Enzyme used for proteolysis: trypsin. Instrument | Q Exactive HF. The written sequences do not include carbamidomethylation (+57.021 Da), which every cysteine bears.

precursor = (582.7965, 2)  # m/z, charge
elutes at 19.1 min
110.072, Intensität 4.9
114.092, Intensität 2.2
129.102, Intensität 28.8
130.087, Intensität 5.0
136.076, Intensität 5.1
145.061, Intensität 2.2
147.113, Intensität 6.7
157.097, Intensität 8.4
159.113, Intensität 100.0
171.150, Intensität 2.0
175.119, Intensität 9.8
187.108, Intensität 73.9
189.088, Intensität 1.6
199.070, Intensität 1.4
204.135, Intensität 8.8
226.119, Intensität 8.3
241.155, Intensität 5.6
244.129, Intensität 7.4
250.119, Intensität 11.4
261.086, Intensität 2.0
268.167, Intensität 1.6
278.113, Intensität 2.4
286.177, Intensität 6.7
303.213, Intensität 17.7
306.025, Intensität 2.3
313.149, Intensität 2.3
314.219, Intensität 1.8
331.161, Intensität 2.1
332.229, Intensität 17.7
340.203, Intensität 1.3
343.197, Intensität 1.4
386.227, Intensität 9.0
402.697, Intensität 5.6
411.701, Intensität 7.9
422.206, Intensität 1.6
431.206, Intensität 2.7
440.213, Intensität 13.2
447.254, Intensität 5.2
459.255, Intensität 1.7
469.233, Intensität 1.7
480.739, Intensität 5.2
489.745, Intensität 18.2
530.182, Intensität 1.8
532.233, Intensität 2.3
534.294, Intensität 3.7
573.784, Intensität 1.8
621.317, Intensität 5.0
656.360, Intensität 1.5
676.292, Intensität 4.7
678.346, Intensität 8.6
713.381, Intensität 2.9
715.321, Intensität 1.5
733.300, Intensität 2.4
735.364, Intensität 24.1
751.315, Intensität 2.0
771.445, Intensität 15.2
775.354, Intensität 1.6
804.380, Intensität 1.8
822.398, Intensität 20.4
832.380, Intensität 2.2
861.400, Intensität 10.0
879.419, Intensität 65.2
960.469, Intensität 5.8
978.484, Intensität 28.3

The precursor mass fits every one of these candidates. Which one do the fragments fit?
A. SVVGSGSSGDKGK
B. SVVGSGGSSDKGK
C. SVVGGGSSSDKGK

B (SVVGSGGSSDKGK). How many b and y ions does each candidate match? 15 for A, 17 for B and 15 for C.

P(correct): 99%
Labelled peaks: 129.102 = y1-H2O, 130.087 = y1-NH3, 145.061 = int(GS), 147.113 = y1, 157.097 = int(VG), 159.113 = a2, 187.108 = b2, 204.135 = y2, 244.129 = int(DK), 268.167 = b3-H2O, 286.177 = b3, 314.219 = y3-H2O, 331.161 = y7-NH3++, 332.229 = y3, 343.197 = b4, 402.697 = y9-H2O++, 411.701 = y9++, 431.206 = y10-H2O++, 440.213 = y10++, 447.254 = y4, 469.233 = b6-H2O, 480.739 = y11-H2O++, 489.745 = y11++, 534.294 = y5, 573.784 = parent-H2O++, 621.317 = y6, 678.346 = y7, 735.364 = y8, 804.380 = y9-H2O, 822.398 = y9, 861.400 = y10-H2O, 879.419 = y10, 960.469 = y11-H2O, 978.484 = y11